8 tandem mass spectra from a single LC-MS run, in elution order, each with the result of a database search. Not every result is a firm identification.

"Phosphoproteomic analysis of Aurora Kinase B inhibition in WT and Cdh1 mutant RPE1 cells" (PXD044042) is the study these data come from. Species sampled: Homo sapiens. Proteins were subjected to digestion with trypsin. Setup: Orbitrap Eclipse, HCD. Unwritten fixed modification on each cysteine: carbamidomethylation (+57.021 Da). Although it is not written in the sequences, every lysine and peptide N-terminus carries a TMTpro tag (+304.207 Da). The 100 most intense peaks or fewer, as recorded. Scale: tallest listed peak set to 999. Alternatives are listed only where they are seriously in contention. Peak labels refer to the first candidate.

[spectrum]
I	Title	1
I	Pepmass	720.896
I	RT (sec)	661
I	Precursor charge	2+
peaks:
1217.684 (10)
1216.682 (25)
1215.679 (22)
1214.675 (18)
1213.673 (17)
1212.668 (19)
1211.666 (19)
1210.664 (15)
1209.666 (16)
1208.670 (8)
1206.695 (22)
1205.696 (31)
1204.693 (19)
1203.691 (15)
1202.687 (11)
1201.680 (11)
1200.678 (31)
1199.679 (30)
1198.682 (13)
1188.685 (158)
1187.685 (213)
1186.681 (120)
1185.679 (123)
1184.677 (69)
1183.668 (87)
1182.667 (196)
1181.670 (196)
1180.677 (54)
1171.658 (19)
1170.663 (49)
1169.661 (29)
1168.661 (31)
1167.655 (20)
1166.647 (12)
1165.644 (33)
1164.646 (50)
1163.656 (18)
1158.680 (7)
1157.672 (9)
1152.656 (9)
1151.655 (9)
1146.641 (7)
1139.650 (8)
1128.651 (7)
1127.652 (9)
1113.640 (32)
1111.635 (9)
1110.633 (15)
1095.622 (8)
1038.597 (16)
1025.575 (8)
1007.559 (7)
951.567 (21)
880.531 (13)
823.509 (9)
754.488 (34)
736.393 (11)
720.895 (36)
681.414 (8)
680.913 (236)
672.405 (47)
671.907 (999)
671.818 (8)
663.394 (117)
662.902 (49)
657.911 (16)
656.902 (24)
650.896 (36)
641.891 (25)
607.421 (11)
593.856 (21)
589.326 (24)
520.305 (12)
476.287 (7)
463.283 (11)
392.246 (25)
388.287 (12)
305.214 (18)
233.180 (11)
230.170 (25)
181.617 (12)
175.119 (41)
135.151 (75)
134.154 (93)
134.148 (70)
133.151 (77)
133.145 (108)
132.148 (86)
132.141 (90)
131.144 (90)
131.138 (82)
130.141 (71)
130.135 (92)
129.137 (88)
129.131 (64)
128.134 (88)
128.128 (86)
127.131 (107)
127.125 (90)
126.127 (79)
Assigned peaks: y1 +R 175.119; y2 +K 607.421; y3 +F 754.488; b1 +S 392.246; b2 +A 463.283; b3 +G 520.305; y4-H3PO4 823.509; y5-H3PO4 880.531; y6-H3PO4 951.567; y6-H3PO4 2+ 476.287; b4-H3PO4 589.326; b5-H3PO4 736.393; precursor-H3PO4 2+ 671.907; precursor 2+ 720.895; tag ion 305.214; reporter ion 126.127; reporter ion 127.125; reporter ion 127.131; reporter ion 128.128; reporter ion 128.134; reporter ion 129.131; reporter ion 129.137; reporter ion 130.135; reporter ion 130.141; reporter ion 131.138; reporter ion 131.144; reporter ion 132.141; reporter ion 132.148; reporter ion 133.145; reporter ion 133.151; reporter ion 134.148; reporter ion 134.154; reporter ion 135.151; precursor-H3PO4 2+ M+1 672.405
Peptide candidates:
  SAGS(+79.97)FKR [99%]
Modifications: phosphorylation on S4; Molecular formula: C48[13C]14H104N13[15N]4O19P; From protein: Neurofibromin (NF1, P21359); Residues the ladder does not order: none

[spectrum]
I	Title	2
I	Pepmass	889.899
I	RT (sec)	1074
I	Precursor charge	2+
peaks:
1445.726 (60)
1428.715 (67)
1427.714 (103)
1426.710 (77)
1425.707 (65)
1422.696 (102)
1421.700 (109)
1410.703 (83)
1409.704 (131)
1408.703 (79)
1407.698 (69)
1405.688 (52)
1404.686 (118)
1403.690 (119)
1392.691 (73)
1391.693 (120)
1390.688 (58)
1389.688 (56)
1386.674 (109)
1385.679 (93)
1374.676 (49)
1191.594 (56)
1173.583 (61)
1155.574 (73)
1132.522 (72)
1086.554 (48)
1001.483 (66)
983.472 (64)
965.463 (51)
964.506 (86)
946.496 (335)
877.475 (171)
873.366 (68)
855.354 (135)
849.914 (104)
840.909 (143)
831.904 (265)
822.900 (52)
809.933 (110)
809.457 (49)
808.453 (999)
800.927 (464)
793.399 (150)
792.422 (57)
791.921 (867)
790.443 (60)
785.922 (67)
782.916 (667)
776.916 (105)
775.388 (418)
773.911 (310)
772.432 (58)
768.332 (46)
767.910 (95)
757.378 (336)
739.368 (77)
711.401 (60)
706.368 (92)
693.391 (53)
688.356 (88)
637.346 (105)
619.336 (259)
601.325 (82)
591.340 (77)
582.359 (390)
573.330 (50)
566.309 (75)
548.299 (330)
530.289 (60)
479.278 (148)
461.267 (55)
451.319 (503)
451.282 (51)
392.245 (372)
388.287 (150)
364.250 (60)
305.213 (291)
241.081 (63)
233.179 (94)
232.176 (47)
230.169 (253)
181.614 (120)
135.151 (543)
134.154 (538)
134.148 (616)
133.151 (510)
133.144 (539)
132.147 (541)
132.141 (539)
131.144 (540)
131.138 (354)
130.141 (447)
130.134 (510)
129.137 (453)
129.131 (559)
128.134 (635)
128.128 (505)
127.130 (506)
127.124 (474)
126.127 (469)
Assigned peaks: y1 +K 451.319; y2 +M 582.359; y3 +E 711.401; y4 +P 808.453; b1 +S 392.245; b2 +S 479.278; b3 +S 566.309; b4 +A 637.346; y3-H2O 693.391; y4-H2O 790.443; y5-H3PO4 877.475; b2-H2O 461.267; b3-H2O 548.299; b4-H2O 619.336; b5-H3PO4 706.368; b6-H3PO4 873.366; a1 364.250; a2 451.282; precursor-H3PO4 2+ 840.909; tag ion 305.213; reporter ion 126.127; reporter ion 127.124; reporter ion 127.130; reporter ion 128.128; reporter ion 128.134; reporter ion 129.131; reporter ion 129.137; reporter ion 130.134; reporter ion 130.141; reporter ion 131.138; reporter ion 131.144; reporter ion 132.141; reporter ion 132.147; reporter ion 133.144; reporter ion 133.151; reporter ion 134.148; reporter ion 134.154; reporter ion 135.151; y4 M+1 809.457
Peptide candidates:
  SSSAS(+79.97)S(+79.97)PEMK [75%]
  SSS(+79.97)ASS(+79.97)PEMK [20%]
From protein: Serine/arginine repetitive matrix protein 2 (SRRM2, Q9UQ35)

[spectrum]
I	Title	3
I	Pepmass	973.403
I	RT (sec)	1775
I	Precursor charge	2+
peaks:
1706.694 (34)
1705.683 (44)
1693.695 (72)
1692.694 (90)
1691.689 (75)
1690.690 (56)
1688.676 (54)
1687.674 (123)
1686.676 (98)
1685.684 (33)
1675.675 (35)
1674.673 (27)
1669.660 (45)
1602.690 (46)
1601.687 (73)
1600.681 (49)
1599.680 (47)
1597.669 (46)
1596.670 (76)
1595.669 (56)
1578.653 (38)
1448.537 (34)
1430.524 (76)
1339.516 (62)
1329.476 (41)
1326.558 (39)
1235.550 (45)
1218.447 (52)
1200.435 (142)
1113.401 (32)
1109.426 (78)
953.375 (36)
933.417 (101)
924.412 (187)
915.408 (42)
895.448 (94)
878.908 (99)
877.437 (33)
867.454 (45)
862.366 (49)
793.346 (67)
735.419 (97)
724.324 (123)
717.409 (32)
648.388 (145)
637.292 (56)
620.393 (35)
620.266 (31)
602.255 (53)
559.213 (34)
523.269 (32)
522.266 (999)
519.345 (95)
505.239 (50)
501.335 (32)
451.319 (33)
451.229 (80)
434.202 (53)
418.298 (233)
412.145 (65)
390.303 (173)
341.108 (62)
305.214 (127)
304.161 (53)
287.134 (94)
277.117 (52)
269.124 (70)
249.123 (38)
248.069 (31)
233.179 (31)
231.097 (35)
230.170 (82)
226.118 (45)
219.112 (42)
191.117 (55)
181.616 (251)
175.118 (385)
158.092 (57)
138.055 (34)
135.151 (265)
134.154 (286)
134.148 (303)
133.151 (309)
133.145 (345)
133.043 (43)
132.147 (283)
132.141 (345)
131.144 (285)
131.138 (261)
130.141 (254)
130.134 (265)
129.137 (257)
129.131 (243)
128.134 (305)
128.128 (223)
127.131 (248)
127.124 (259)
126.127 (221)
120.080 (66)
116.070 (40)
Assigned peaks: y1 +R 175.118; y2 +E 304.161; y3 +F 451.229; y4 +A 522.266; y5 +D 637.292; y6 +S 724.324; b1 +L 418.298; b2 +T 519.345; b3 +E 648.388; b4 +S 735.419; b5 +C 895.448; y1-NH3 158.092; y2-NH3 287.134; y3-NH3 434.202; y4-NH3 505.239; y5-NH3 620.266; y7-H3PO4 793.346; y8-H3PO4 953.375; y9-H3PO4 1113.401; y10-H3PO4 1200.435; y11-H3PO4 1329.476; y12-H3PO4 1430.524; b2-H2O 501.335; b4-H2O 717.409; b5-H2O 877.437; b9-H3PO4 1326.558; a1 390.303; a3 620.393; a5 867.454; precursor-H3PO4 2+ 924.412; int(AF-CO) 191.117; int(AF) 219.112; int(TE) 231.097; int(SC) 248.069; int(FE-CO) 249.123; int(FE) 277.117; Imm-F 120.080; Imm-C(cam) 133.043; tag ion 305.214; reporter ion 126.127; reporter ion 127.124; reporter ion 127.131; reporter ion 128.128; reporter ion 128.134; reporter ion 129.131; reporter ion 129.137; reporter ion 130.134; reporter ion 130.141; reporter ion 131.138; reporter ion 131.144; reporter ion 132.141; reporter ion 132.147; reporter ion 133.145; reporter ion 133.151; reporter ion 134.148; reporter ion 134.154; reporter ion 135.151; y4 M+1 523.269
Peptide candidates:
  LTESCCS(+79.97)SDAFER [98%]
Modifications: phosphorylation on S7; Molecular formula: C69[13C]7H122N19[15N]2O32PS2; From protein: TATA element modulatory factor (TMF1, P82094); Residues the ladder does not order: C6-S7

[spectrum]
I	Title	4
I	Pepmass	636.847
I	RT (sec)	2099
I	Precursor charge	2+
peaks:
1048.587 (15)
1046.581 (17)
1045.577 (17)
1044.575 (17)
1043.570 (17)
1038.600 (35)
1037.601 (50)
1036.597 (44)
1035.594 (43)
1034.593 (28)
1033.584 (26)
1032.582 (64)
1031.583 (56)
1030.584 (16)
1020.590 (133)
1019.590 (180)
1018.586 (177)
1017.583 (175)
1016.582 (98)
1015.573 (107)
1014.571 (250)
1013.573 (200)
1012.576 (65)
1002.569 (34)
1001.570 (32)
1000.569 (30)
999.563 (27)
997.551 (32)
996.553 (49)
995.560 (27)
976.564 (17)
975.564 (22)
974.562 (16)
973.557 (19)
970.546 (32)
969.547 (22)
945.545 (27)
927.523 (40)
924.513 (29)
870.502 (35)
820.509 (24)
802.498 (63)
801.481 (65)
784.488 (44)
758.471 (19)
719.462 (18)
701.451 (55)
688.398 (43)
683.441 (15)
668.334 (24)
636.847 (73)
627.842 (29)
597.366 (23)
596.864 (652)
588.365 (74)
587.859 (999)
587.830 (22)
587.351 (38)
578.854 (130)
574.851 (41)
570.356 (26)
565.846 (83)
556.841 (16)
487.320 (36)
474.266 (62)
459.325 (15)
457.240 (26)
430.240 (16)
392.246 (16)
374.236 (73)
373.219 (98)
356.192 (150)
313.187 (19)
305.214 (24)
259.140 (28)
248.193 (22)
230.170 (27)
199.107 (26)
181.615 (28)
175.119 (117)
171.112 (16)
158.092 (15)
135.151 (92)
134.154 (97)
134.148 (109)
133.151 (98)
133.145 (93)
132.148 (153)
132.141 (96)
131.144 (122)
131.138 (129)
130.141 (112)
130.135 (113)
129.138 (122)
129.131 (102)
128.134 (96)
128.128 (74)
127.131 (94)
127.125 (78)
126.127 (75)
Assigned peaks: y1 +R 175.119; y3 +PT 373.219; y4 +T 474.266; y5 +L 587.351; y6 +T 688.398; y7 +L 801.481; y1-NH3 158.092; y2-NH3 259.140; y3-NH3 356.192; y4-NH3 457.240; b2-H3PO4 487.320; b3-H2O 668.334; b4-H3PO4 701.451; b5-H3PO4 802.498; precursor-H3PO4 2+ 587.859; precursor-H2O 2+ 627.842; precursor 2+ 636.847; tag ion 305.214; reporter ion 126.127; reporter ion 127.125; reporter ion 127.131; reporter ion 128.128; reporter ion 128.134; reporter ion 129.131; reporter ion 129.138; reporter ion 130.135; reporter ion 130.141; reporter ion 131.138; reporter ion 131.144; reporter ion 132.141; reporter ion 132.148; reporter ion 133.145; reporter ion 133.151; reporter ion 134.148; reporter ion 134.154; reporter ion 135.151; precursor-H3PO4 2+ M+1 588.365
Peptide candidates:
  S(+79.97)LTLTPTR [99%]
Modifications: phosphorylation on S1; Molecular formula: C46[13C]7H95N12[15N]2O19P; From protein: Girdin (CCDC88A, Q3V6T2); Residues the ladder does not order: P6-T7

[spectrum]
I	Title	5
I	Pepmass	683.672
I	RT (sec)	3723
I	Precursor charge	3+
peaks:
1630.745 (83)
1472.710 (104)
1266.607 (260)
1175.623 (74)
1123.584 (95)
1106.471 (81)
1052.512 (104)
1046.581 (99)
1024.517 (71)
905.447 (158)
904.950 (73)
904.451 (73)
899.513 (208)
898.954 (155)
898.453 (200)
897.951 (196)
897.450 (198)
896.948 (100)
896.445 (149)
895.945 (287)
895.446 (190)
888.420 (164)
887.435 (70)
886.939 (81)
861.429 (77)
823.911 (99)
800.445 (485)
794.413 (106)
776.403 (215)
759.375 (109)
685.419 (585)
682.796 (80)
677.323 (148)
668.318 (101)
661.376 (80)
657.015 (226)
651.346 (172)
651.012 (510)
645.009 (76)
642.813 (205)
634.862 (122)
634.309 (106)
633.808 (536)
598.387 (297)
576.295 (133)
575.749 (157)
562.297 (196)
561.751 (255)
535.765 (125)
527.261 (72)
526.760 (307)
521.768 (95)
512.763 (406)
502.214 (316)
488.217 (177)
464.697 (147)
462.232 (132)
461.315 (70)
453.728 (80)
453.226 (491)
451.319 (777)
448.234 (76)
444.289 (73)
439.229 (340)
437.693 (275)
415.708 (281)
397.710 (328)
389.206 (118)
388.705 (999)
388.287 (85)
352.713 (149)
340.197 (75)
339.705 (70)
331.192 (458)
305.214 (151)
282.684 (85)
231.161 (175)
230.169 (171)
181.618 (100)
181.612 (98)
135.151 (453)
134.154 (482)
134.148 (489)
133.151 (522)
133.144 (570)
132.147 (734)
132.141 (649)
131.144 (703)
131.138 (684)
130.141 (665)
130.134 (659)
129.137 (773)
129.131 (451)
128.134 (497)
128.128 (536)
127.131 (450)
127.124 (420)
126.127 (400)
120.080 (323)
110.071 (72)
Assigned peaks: y1 +K 451.319; y2 +F 598.387; y3 +S 685.419; y4 +D 800.445; y5 +V 899.513; y6 +F 1046.581; y7 +E 1175.623; b1 +R 461.315; b1 2+ 231.161; b4 2+ +MS(+79.97)D 437.693; b5 2+ +E 502.214; b6 2+ +F 575.749; b3-H3PO4 661.376; b3-H3PO4 2+ 331.192; b4-H3PO4 776.403; b4-H3PO4 2+ 388.705; b5-H3PO4 905.447; b5-H3PO4 2+ 453.226; b6-H3PO4 1052.512; b6-H3PO4 2+ 526.760; b7-H3PO4 2+ 576.295; b8-H3PO4 1266.607; b8-H3PO4 2+ 633.808; b9-H3PO4 2+ 677.323; precursor-H3PO4 3+ 651.012; Imm-F 120.080; tag ion 305.214; reporter ion 126.127; reporter ion 127.124; reporter ion 127.131; reporter ion 128.128; reporter ion 128.134; reporter ion 129.131; reporter ion 129.137; reporter ion 130.134; reporter ion 130.141; reporter ion 131.138; reporter ion 131.144; reporter ion 132.141; reporter ion 132.147; reporter ion 133.144; reporter ion 133.151; reporter ion 134.148; reporter ion 134.154; reporter ion 135.151; b4-H3PO4 2+ M+1 389.206; b5-H3PO4 2+ M+1 453.728; b6-H3PO4 2+ M+1 527.261; b8-H3PO4 2+ M+1 634.309; precursor-H3PO4 3+ M+1 651.346
Peptide candidates:
  RMS(+79.97)DEFVDSFK [99%]
Modifications: phosphorylation on S3; Molecular formula: C75[13C]14H140N17[15N]4O29PS; From protein: Bcl2-associated agonist of cell death (BAD, Q92934); Residues the ladder does not order: M2-D4

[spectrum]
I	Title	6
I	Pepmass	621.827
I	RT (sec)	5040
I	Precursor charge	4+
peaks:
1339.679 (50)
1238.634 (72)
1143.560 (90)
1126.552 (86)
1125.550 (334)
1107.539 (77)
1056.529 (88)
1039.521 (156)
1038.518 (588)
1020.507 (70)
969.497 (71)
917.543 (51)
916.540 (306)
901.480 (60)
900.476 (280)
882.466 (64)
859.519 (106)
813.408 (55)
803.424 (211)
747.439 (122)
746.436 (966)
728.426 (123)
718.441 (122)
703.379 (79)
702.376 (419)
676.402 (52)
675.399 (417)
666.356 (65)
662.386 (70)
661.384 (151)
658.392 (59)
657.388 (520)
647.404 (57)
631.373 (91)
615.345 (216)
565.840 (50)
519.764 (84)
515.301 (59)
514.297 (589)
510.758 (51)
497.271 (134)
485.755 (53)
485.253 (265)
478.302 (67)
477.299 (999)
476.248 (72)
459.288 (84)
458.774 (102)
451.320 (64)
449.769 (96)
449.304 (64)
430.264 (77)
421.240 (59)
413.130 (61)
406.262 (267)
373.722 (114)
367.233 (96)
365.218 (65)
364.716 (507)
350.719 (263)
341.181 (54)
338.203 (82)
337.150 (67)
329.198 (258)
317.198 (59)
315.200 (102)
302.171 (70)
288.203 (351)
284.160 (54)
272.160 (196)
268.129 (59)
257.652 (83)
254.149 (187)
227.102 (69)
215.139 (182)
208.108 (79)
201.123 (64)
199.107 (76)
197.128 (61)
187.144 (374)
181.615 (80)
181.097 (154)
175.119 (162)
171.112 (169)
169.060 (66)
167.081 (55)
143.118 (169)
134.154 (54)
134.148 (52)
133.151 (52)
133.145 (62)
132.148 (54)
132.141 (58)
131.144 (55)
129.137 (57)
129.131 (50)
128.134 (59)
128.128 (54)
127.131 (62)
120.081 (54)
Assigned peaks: y1 +R 175.119; y2 +L 288.203; y4 +PE 514.297; y4 2+ 257.652; y5 +T 615.345; y6 +S 702.376; y7 +T 803.424; y8 +P 900.476; b1 +T 406.262; b2 +A 477.299; b4 +PT 675.399; b5 +A 746.436; b6 +L 859.519; b7 +G 916.540; y4-NH3 497.271; y8-H2O 882.466; y9-H3PO4 969.497; y9-H3PO4 2+ 485.253; y10-H3PO4 1056.529; y11-H3PO4 1143.560; b2-H2O 459.288; b4-H2O 657.388; b5-H2O 728.426; a2 449.304; a4 647.404; a5 718.441; int(LG-CO) 143.118; int(LG) 171.112; int(PT-H2O) 181.097; int(IT-CO) 187.144; int(IT-H2O) 197.128; int(PT) 199.107; int(LS) 201.123; int(IT) 215.139; int(PE) 227.102; int(GIT-H2O) 254.149; int(GIT) 272.160; int(TLS-H2O) 284.160; int(TLS) 302.171; int(APTA) 341.181; reporter ion 127.131; reporter ion 128.128; reporter ion 128.134; reporter ion 129.131; reporter ion 129.137; reporter ion 131.144; reporter ion 132.141; reporter ion 132.148; reporter ion 133.145; reporter ion 133.151; reporter ion 134.148; reporter ion 134.154; b2 M+1 478.302; y9-H3PO4 2+ M+1 485.755; y4 M+1 515.301; b4-H2O M+1 658.392; b4 M+1 676.402; y6 M+1 703.379; b5 M+1 747.439; y8 M+1 901.480; b7 M+1 917.543
Peptide candidates:
  TAPTALGITLSSS(+79.97)PTSTPELR [98%]
Modifications: phosphorylation on S13; Molecular formula: C98[13C]7H180N25[15N]2O39P; From protein: Multiple PDZ domain protein (MPDZ, O75970); Residues the ladder does not order: P3-T4, I8-S13, P18-E19

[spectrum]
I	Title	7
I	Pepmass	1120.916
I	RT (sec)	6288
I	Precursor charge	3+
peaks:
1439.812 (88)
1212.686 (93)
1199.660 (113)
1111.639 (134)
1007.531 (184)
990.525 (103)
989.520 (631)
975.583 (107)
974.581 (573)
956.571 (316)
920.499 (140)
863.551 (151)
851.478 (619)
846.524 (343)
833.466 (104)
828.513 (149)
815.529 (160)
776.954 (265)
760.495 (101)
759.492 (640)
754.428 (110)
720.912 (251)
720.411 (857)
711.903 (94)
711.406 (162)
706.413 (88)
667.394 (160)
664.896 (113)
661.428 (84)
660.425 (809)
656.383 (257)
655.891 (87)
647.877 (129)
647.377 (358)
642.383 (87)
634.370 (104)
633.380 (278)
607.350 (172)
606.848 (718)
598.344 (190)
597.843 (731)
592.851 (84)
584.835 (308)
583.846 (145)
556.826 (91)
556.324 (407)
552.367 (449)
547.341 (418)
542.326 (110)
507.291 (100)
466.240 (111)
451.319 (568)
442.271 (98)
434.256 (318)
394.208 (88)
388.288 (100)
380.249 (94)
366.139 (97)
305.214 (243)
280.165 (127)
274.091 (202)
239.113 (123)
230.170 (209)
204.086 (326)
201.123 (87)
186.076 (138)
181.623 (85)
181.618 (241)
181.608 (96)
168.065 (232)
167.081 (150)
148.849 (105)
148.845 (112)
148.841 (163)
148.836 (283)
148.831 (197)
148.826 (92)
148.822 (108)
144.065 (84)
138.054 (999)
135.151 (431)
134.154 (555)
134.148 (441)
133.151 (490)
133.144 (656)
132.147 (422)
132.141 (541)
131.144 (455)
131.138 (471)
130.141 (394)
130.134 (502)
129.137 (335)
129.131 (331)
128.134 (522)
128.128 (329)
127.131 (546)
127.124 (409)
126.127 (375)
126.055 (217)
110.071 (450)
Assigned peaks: y1 +K 451.319; y2 +T 552.367; y3 +D 667.394; y4 +S 754.428; y5 +P 851.478; b1 +E 434.256; b2 +L 547.341; b3 +L 660.425; b4 +V 759.492; b5 +S 846.524; b6 +Q 974.581; b7 +H 1111.639; b7 2+ 556.324; b8 +T 1212.686; b8 2+ 606.848; b9 2+ +V 656.383; b10 +Q 1439.812; b10 2+ 720.411; b11 2+ +L 776.954; y5-H2O 833.466; y6-H3PO4 920.499; y7-H3PO4 1007.531; b5-H2O 828.513; b6-H2O 956.571; b8-H2O 2+ 597.843; b9-H2O 2+ 647.377; b10-H2O 2+ 711.406; int(TV) 201.123; int(HT) 239.113; int(QHTV) 466.240; Imm-H 110.071; tag ion 305.214; reporter ion 126.127; reporter ion 127.124; reporter ion 127.131; reporter ion 128.128; reporter ion 128.134; reporter ion 129.131; reporter ion 129.137; reporter ion 130.134; reporter ion 130.141; reporter ion 131.138; reporter ion 131.144; reporter ion 132.141; reporter ion 132.147; reporter ion 133.144; reporter ion 133.151; reporter ion 134.148; reporter ion 134.154; reporter ion 135.151; b7 2+ M+1 556.826; b8-H2O 2+ M+1 598.344; b8 2+ M+1 607.350; b9-H2O 2+ M+1 647.877; b3 M+1 661.428; b10-H2O 2+ M+1 711.903; b10 2+ M+1 720.912; b4 M+1 760.495; b6 M+1 975.583
Peptide candidates:
  ELLVSQHTVQLVGGLS(+79.97)PLSS(+79.97)PSDTK [95%]
Modifications: phosphorylation on S16 and phosphorylation on S20; Molecular formula: C129[13C]14H242N32[15N]4O51P2; From protein: Apoptotic chromatin condensation inducer in the nucleus (ACIN1, Q9UKV3); Residues the ladder does not order: V12-S20

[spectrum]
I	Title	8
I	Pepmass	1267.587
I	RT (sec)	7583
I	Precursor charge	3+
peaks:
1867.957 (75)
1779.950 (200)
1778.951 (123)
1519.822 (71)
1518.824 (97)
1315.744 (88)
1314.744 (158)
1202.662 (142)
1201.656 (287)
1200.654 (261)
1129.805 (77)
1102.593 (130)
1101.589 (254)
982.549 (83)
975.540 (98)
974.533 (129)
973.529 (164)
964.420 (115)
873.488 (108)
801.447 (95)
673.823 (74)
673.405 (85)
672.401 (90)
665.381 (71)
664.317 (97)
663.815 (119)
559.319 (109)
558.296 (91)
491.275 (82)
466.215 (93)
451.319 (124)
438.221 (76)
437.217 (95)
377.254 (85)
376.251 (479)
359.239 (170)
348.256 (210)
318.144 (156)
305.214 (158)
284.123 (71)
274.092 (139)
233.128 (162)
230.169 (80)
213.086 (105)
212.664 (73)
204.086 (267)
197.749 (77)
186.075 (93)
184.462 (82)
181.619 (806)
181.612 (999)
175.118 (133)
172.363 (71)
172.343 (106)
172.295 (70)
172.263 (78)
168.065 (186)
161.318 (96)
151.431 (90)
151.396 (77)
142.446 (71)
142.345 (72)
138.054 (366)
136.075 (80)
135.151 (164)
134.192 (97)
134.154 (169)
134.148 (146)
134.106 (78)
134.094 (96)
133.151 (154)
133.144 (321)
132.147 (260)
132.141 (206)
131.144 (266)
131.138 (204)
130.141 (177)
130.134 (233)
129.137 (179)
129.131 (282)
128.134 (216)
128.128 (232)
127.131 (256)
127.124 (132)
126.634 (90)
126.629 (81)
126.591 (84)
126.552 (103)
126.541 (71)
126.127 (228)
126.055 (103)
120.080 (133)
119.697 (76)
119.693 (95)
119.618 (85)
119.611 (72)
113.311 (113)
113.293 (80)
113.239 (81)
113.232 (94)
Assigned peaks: y1 +R 175.118; y3 +IA 359.239; y5 +AE 559.319; y6 +I 672.401; y7 +E 801.447; y9 +TA 973.529; y10 +Q 1101.589; y11 +V 1200.654; b1 +A 376.251; b7-H3PO4 2+ 491.275; b10-H3PO4 2+ 663.815; a1 348.256; Imm-F 120.080; Imm-Y 136.075; tag ion 305.214; reporter ion 126.127; reporter ion 127.124; reporter ion 127.131; reporter ion 128.128; reporter ion 128.134; reporter ion 129.131; reporter ion 129.137; reporter ion 130.134; reporter ion 130.141; reporter ion 131.138; reporter ion 131.144; reporter ion 132.141; reporter ion 132.147; reporter ion 133.144; reporter ion 133.151; reporter ion 134.148; reporter ion 134.154; reporter ion 135.151; b1 M+1 377.254; b10-H3PO4 2+ M+1 664.317; y9 M+1 974.533; y9 M+2 975.540; y10 M+1 1102.593; y11 M+1 1201.656; y11 M+2 1202.662
Peptide candidates:
  APGPRDT(+79.97)DDDEEEPDPYGFIVQTAEIAEIAR [85%]
  none of these [15%]
Modifications: phosphorylation on T7; Molecular formula: C155[13C]7H248N39[15N]2O62P; From protein: Centrosomal protein of 170 kDa protein B (CEP170B, Q9Y4F5); Residues the ladder does not order: P2-I20, T23-A24, A27-E28, I29-A30